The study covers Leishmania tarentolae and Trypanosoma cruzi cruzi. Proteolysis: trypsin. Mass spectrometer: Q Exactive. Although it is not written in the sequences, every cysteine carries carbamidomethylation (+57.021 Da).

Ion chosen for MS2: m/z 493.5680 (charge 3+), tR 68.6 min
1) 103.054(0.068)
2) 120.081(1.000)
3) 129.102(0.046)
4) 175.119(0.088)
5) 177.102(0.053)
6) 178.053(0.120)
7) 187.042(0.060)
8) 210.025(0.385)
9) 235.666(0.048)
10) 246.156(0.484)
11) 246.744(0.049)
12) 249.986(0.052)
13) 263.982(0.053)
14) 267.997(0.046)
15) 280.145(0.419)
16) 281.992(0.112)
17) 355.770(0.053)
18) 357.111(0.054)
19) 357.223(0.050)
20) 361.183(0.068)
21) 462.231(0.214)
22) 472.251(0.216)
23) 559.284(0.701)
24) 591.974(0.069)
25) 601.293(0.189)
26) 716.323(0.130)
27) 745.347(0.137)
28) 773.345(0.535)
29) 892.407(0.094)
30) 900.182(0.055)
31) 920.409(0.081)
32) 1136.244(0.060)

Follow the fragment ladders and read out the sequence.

Converting the precursor at m/z 493.5680 (3+) to neutral mass gives 1477.682 Da.

From the C-terminus, the y series, with water plus one proton (19.018) as its origin:
y1 175.119: +156.101 = R
y2 246.156: +71.037 = A
y3 361.183: +115.027 = D
y4 462.231: +101.048 = T
y5 559.284: +97.053 = P
Whole peptide (MH+) minus the last y ion: 919.41 = an unassigned stretch

b series, N-terminal residue first, counted from a proton (1.007):
b? 357.223: +356.216 = an unassigned stretch
b? 472.251: +115.028 = D
b? 601.293: +129.042 = E
b? 716.323: +115.030 = possibly D
b? 773.345: +57.022 = G
b? 920.409: +147.064 = F

These steps get as far as [gap 356.216]DE[gap 115.030]GFPTDAR, leaving the gaps open.

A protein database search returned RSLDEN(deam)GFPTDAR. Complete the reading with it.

The gap of 356.216 is RSL, calculated 356.217.
The gap of 115.030 is N(deam), calculated 115.027.
Total: 1477.680 Da calculated, 1477.682 Da from the precursor.

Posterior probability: 0.99
Fragment ions:
175.119: y1
246.156: y2
361.183: y3
462.231: y4
559.284: y5
280.145: y5²⁺
357.223: b3
472.251: b4
601.293: b5
716.323: b6
773.345: b7
920.409: b8
745.347: a7
120.081: imm F